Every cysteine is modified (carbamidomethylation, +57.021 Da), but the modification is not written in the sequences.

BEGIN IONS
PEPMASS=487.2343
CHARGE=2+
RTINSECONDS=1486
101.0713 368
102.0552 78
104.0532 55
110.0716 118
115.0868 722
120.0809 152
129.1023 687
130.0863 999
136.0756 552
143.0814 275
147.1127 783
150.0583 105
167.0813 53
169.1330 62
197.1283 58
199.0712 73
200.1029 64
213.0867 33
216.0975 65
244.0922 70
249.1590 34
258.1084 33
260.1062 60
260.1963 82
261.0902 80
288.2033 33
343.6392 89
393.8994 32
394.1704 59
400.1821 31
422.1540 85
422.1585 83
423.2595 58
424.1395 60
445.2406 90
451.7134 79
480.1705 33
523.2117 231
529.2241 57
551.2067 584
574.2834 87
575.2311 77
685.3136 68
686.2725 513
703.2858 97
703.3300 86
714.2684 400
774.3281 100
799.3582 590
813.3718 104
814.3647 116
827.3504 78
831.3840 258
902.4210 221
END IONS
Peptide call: AAQEEYIK plus a sodium ion in place of a proton (+21.982 Da), site not determined (fairly high)
Neutral mass: 972.454 Da
Matched peaks:
147.1127  y1
260.1963  y2
423.2595  y3
574.2834  y4
703.3300  y5
831.3840  y6
902.4210  y7
451.7134  y7 2+
143.0814  b2
400.1821  b4
551.2067  b5
714.2684  b6
827.3504  b7
129.1023  y1-H2O
130.0863  y1-NH3
685.3136  y5-H2O
813.3718  y6-H2O
814.3647  y6-NH3
115.0868  a2
523.2117  a5
686.2725  a6
799.3582  a7
200.1029  int(AQ)
258.1084  int(QE)
480.1705  int(AQEE(+21.98))
101.0713  imm Q
102.0552  imm E
136.0756  imm Y

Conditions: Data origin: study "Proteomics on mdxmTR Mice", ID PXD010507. Biological source: Mus musculus. Recorded for this sample: strain: mdxmTR; material: skeletal muscle. The digestion used trypsin. Instrument | Q Exactive.